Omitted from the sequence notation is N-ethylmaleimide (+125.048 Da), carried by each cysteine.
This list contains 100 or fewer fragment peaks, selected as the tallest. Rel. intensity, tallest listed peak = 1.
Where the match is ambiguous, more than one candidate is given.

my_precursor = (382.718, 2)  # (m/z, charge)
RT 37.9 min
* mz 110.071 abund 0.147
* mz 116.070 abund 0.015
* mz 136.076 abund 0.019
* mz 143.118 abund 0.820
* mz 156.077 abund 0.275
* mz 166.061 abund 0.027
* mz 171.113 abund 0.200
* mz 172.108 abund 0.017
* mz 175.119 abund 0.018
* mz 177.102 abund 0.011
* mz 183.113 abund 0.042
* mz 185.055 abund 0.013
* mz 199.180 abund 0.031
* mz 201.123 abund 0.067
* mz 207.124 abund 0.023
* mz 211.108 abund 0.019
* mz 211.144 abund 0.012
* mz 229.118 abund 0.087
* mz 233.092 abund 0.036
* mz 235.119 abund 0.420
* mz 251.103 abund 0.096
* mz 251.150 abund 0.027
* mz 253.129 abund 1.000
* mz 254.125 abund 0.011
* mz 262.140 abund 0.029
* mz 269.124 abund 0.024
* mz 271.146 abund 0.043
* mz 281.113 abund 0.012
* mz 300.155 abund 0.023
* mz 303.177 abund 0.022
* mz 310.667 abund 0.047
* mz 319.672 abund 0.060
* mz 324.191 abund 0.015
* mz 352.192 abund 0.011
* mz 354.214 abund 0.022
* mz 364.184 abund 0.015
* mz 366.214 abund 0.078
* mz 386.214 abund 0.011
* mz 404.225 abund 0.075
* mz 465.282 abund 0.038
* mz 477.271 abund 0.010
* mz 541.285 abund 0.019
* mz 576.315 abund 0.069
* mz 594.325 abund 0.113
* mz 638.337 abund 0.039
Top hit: AVEVIPH
Posterior probability: 0.80
Other contenders: AVEVLPH - 0.15
I/L variants: identical fragment masses.
Observed mass: 763.421 Da
Fragment ions under the best match: y2 = 253.13, a2 = 143.12, y2-H2O = 235.12, y1 = 156.08, b2 = 171.11, imm(H) = 110.07, y5 = 594.33, internal-VE = 229.12, y3 = 366.21, y5-H2O = 576.32, internal-VE-CO = 201.12, y4 = 465.28, b3 = 300.16, internal-VE-H2O = 211.11, internal-IP = 211.14

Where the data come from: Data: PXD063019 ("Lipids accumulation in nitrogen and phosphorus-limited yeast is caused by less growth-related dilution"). Species listed for the study: Yarrowia lipolytica and Rhodotorula toruloides. Recorded for this sample: strain: IFO0880; material: cells; method: label-free data-dependent acquisition, Orbitrap Fusion Lumos. Proteins were proteolysed with trypsin. Fragmentation by HCD.